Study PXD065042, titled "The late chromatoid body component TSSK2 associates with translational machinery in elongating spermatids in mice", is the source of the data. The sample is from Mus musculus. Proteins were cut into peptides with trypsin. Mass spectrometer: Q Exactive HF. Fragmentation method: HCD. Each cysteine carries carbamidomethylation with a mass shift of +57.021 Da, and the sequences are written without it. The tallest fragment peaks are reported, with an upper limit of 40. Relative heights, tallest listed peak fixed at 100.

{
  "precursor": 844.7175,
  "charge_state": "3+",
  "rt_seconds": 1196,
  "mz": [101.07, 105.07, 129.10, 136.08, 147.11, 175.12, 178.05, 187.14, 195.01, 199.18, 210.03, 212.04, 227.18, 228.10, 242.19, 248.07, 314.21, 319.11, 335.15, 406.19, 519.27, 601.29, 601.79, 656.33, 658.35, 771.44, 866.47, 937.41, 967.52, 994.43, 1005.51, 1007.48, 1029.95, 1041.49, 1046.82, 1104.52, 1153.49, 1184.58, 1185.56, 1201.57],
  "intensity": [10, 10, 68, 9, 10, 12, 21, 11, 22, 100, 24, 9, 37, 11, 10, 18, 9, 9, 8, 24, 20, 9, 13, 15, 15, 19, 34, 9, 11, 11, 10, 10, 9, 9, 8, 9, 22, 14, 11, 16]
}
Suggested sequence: IISCANSTENEEGCTPLHLACR - very high
Molecular formula: C101H166N32O38S3
Calculated mass: 2531.1203 Da
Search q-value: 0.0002
Species: Mus musculus
Precursor neutral mass: 2531.131 Da
Stretches of unproven order: S7-E12, G13-C14, P16-L17
What each peak is:
mz,ion
175.12,y1
199.18,a2
227.18,b2
248.07,internal SC
314.21,b3
319.11,internal SCA
335.15,y2
406.19,y3
519.27,y4
656.33,y5
866.47,y7
937.41,y16²⁺
967.52,y8
994.43,y17²⁺
1029.95,y18²⁺
1153.49,y20²⁺
1184.58,y10